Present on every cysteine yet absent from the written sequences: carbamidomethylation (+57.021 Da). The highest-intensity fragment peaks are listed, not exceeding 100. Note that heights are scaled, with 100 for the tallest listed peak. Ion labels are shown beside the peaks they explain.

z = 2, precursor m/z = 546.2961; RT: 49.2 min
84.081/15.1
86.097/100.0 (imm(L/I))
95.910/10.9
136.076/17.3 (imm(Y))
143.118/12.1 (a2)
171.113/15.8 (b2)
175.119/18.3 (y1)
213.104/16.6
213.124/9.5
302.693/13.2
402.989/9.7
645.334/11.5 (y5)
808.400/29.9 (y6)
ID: VAIYNENIR (99%)
Chemical formula: C48H78N14O15
Theoretical neutral mass: 1090.5771 Da
Bond coverage: 4 of 8
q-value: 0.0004

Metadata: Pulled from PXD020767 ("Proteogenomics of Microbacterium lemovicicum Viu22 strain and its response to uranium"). This one is from Microbacterium sp. LEw-1055. Sample details: strain: Viu22. Protease used: trypsin. Source instrument: Q Exactive HF.